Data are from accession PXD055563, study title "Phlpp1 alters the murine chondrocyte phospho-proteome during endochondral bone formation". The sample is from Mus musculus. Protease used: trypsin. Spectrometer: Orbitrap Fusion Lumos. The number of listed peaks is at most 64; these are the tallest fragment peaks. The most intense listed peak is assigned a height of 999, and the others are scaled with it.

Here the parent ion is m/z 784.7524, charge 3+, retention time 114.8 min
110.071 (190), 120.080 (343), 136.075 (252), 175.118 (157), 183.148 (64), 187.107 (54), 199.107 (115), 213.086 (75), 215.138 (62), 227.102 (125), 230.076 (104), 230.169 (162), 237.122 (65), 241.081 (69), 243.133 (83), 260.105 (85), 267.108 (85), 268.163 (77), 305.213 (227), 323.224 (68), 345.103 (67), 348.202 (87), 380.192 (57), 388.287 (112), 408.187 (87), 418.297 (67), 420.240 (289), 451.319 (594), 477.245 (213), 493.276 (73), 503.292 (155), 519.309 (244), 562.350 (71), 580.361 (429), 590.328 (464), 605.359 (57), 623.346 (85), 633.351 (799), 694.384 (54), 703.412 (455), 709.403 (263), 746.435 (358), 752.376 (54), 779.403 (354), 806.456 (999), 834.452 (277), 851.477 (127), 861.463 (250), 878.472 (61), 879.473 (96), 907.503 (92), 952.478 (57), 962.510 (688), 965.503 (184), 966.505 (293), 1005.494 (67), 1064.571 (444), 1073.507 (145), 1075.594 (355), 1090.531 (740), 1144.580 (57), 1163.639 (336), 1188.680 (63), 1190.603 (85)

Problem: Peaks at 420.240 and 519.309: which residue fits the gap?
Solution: The spacing of 99.069 matches valine (V), whose residue mass is 99.068.

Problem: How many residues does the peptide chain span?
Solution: 18 residues.

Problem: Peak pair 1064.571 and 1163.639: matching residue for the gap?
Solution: Here the gap is 99.068, a match for valine (V) with its residue mass of 99.068.

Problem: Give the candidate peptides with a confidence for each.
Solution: (+304.21)-DVNLDNDVVVSVFETNIR - almost certain, 99%

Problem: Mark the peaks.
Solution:
175.118 → y1+
503.292 → y4+
779.403 → y6+
878.472 → y7+
965.503 → y8+
1064.571 → y9+
1163.639 → y10+
420.240 → b1+
519.309 → b2+
633.351 → b3+
746.435 → b4+
861.463 → b5+
1090.531 → b7+
623.346 → y11-NH3++
1073.507 → b7-NH3+
605.359 → a3+
345.103 → internal DND
120.080 → imm. F
305.213 → cleaved tag

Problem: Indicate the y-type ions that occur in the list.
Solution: y1, y4, y6, y7, y8, y9 and y10.

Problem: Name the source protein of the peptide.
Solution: ER degradation-enhancing alpha-mannosidase-like protein 3 (Edem3, Q2HXL6), residues 134 to 151.

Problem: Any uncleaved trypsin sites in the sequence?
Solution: There are none.

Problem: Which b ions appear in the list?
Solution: b1, b2, b3, b4, b5 and b7.